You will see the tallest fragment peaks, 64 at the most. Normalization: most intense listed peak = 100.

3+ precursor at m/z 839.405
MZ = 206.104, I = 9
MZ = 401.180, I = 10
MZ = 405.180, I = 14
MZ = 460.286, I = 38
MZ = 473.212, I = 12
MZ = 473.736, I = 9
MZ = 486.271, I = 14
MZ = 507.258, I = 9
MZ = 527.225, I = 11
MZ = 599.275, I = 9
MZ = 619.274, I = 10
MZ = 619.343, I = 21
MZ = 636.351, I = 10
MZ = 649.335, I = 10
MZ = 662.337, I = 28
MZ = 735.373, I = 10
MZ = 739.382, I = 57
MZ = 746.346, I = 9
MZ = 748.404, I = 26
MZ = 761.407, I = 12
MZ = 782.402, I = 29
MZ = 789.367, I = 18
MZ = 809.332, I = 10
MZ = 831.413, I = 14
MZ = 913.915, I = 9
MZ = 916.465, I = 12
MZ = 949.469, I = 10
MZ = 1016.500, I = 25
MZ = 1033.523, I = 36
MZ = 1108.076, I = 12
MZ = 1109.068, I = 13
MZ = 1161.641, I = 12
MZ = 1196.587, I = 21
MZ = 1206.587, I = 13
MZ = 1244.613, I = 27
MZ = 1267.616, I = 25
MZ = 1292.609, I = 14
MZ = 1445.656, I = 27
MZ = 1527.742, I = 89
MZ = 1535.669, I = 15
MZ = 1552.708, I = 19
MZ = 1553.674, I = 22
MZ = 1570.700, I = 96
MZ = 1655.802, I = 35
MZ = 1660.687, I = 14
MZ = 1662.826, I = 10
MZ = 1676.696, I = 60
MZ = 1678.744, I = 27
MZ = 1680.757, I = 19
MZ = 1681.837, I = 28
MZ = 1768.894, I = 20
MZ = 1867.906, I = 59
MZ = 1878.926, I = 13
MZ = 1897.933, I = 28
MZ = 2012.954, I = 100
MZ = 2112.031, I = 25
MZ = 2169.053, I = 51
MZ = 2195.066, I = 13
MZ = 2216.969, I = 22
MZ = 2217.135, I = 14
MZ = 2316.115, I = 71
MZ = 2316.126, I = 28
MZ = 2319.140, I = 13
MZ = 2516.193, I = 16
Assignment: AEFGVDELQPWDIAYYSEKQK (0.99)
Bond coverage: 12 of 20 | From protein: Oligopeptidase A (prlC, P27298) | Protein positions: 322-342 | Species: Escherichia coli | Precursor neutral mass: 2515.193 Da
Assigned peaks: 2012.954 is y16+; 1527.742 is y12+; 2316.115 is y19+; 2169.053 is y18+; 1655.802 is y13+; 782.402 is y6+; 1897.933 is y15+; 1244.613 is y10+; 2112.031 is y17+; 1016.500 is y8+; 619.343 is y5+; 1768.894 is y14+; 2516.193 is p+; 405.180 is b4+; 527.225 is int QPWD; 949.469 is y15++; 619.274 is b6+; 746.346 is int PWDIAY

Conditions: Species in the dataset: Saccharomyces cerevisiae and Escherichia coli str. K-12 substr. W3110. The sample: extract: newly synthesised protein eluate (amino acid-blocked streptavidin beads). Enzyme used for proteolysis: trypsin. Acquisition instrument: Bruker Daltonics timsTOF series.